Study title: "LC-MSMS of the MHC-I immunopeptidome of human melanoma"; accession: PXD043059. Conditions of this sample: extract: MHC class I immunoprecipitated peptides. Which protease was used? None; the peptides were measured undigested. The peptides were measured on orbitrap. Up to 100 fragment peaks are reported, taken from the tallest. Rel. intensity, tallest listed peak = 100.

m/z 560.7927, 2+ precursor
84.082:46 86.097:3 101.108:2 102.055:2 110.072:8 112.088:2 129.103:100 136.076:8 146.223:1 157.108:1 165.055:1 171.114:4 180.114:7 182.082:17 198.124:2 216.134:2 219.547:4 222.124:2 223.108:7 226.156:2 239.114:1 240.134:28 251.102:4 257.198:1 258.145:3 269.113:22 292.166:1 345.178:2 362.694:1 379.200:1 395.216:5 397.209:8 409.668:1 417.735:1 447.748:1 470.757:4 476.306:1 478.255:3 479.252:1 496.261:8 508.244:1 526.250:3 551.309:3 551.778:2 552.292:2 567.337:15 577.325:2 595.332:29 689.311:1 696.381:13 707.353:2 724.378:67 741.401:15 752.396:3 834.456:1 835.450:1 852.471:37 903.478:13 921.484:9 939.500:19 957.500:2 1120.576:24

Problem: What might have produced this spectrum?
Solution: {"RTHTVEKSY": 0.99}

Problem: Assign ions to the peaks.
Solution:
724.378: b6
84.082: imm(K-NH3)
852.471: b7
595.332: b5
240.134: internal EK-H2O
1120.576: parent
269.113: y2
939.500: b8
182.082: y1
567.337: a5
696.381: a6
921.484: b8-H2O
110.072: imm(H)
397.209: y3
496.261: b4
136.076: imm(Y)
395.216: b3
251.102: y2-H2O
526.250: y4
478.255: b4-H2O
258.145: internal EK
112.088: imm(R-NH3)
707.353: b6-NH3
198.124: internal KS-H2O
551.778: parent-H2O^2+
216.134: internal KS
102.055: imm(E)
101.108: imm(K)
577.325: b5-H2O
345.178: internal EKS
835.450: b7-NH3
239.114: internal TH
834.456: b7-H2O
362.694: b6^2+
417.735: b7-H2O^2+
508.244: y4-H2O
379.200: y3-H2O

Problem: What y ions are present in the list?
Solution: y1, y2, y3 and y4.

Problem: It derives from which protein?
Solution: Zinc finger protein 354A (ZNF354A, O60765), residues 290 to 298.

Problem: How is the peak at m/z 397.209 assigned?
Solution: m/z 397.209 represents y3, namely the last 3 residues (KSY), charge 1+.

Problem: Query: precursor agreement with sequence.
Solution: The computed m/z is 560.7909; the error is therefore +3.2 ppm.